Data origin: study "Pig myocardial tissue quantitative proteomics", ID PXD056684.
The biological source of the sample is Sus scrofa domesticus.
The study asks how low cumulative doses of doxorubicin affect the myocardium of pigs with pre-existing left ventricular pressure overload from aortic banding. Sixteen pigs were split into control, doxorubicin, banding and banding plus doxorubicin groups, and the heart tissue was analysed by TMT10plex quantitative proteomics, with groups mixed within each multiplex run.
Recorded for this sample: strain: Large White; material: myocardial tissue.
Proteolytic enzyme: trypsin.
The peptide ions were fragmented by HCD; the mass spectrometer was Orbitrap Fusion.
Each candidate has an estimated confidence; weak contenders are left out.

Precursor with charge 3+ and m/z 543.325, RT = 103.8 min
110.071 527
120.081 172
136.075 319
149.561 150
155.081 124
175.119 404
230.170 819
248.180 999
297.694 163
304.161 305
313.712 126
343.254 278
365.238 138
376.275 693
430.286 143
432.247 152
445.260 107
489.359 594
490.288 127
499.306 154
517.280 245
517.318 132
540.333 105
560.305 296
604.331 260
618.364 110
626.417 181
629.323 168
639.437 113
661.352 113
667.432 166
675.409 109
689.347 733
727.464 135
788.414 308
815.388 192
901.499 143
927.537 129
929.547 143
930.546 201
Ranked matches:
* (tmt)-MAQEVLTHLK(tmt)	99%
Modifications: a TMT 6/10/11-plex tag on the N-terminus and a TMT 6/10/11-plex tag on K10
Matched intensity: 46%
Backbone bonds with an ion: 8 of 9
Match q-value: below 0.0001
Source protein: Exportin-1 (XPO1, A0A218PI30)
Measured neutral mass: 1626.953 Da
Residues whose order the peaks leave open: M1-A2
Labelled peaks:
110.071 527 imm H
120.081 172 n/a
136.075 319 n/a
149.561 150 n/a
155.081 124 n/a
175.119 404 n/a
230.170 819 whole tag
248.180 999 n/a
297.694 163 n/a
304.161 305 n/a
313.712 126 y3(2+)
343.254 278 n/a
365.238 138 n/a
376.275 693 y1
430.286 143 n/a
432.247 152 b2
445.260 107 n/a
489.359 594 y2
490.288 127 n/a
499.306 154 n/a
517.280 245 n/a
517.318 132 n/a
540.333 105 n/a
560.305 296 b3
604.331 260 n/a
618.364 110 n/a
626.417 181 y3
629.323 168 n/a
639.437 113 n/a
661.352 113 a4
667.432 166 n/a
675.409 109 n/a
689.347 733 b4
727.464 135 y4
788.414 308 b5
815.388 192 n/a
901.499 143 b6
927.537 129 n/a
929.547 143 n/a
930.546 201 n/a